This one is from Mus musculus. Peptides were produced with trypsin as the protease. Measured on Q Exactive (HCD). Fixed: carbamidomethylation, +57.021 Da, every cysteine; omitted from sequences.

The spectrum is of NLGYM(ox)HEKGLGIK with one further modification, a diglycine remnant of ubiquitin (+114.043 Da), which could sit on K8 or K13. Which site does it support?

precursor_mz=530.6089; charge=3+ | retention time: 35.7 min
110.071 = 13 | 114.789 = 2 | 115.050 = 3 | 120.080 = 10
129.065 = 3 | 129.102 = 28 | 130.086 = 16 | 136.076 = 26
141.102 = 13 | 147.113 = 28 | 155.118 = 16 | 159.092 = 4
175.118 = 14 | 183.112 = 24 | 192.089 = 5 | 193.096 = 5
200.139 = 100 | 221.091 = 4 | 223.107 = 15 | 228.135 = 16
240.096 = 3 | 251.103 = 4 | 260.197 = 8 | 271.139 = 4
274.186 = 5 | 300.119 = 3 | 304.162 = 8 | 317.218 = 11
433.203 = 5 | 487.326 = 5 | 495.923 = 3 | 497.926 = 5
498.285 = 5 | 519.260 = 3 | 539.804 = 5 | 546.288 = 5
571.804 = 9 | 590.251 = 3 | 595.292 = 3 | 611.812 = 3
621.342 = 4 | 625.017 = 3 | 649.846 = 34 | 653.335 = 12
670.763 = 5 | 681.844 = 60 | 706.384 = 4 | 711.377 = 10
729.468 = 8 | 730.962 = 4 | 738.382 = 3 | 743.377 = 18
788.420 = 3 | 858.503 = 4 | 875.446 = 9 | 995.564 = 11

K8 is the modified position, so the peptide reads NLGYM(ox)HEK(gg)GLGIK. y1 at 147.113, y2 at 260.197 and y3 at 317.218: consistent with K8, not with K13.

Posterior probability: 0.99
Assigned peaks: 110.071: Imm-H, 129.102: y1-H2O, 130.086: y1-NH3, 136.076: Imm-Y, 147.113: y1, 193.096: int GY-CO, 200.139: a2, 221.091: int GY, 228.135: b2, 260.197: y2, 317.218: y3, 487.326: y5, 498.285: y8^2+, 539.804: y9-CH4SO^2+, 571.804: y9^2+, 649.846: y11-CH4SO^2+, 653.335: y10^2+, 681.844: y11^2+, 706.384: y12-CH4SO^2+, 729.468: y6, 738.382: y12^2+, 858.503: y7, 995.564: y8